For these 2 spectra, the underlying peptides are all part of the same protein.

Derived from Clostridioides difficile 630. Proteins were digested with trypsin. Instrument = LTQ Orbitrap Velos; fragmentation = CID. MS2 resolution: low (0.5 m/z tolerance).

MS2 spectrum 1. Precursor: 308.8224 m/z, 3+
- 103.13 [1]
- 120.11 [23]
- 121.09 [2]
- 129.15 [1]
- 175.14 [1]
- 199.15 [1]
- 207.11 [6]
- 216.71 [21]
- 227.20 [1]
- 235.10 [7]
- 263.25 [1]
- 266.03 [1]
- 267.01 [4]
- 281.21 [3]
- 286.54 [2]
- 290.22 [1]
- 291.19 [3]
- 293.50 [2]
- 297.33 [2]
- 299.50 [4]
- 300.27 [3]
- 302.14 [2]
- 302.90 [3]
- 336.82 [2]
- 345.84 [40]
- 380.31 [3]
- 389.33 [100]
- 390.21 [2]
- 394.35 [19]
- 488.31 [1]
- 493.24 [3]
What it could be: {"FSEETRR": "99%"}
Marked peaks: Imm-F at 120.11; a2 at 207.11; y3²⁺ at 216.71; b2 at 235.10; y4²⁺ at 281.21; y5²⁺ at 345.84; y6²⁺ at 389.33; b4 at 493.24

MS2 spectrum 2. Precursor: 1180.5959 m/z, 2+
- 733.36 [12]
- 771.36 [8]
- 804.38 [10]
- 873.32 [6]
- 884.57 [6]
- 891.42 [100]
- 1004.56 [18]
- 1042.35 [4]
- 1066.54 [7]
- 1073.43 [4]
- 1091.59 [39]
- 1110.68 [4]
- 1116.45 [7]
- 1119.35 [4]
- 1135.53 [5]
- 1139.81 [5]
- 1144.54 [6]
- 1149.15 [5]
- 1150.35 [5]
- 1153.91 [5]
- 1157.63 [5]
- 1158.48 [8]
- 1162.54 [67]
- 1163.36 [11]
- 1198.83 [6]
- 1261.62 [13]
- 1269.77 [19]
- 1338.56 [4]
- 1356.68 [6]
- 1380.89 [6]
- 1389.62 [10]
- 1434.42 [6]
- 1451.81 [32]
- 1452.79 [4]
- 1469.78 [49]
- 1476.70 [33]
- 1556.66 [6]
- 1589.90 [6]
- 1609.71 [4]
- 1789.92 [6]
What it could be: {"IVETQEAISQVASISAGDEEVGK": "99%"}
Marked peaks: y7 at 733.36; b7 at 771.36; y8 at 804.38; y9-H2O at 873.32; b8 at 884.57; y9 at 891.42; y10 at 1004.56; y11-H2O at 1073.43; y11 at 1091.59; y12-H2O at 1144.54; y12 at 1162.54; y12+i at 1163.36; b11 at 1198.83; y13 at 1261.62; b12 at 1269.77; b13-H2O at 1338.56; b13 at 1356.68; y14 at 1389.62; b14-H2O at 1451.81; b14 at 1469.78; y15 at 1476.70; y16 at 1589.90; b16-H2O at 1609.71; y18 at 1789.92

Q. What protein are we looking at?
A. Chaperonin GroEL (groEL, Q18CT5).

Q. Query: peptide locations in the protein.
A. FSEETRR (7-13), IVETQEAISQVASISAGDEEVGK (136-158).

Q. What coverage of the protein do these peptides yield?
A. 6% coverage, from 30 of 542 residues.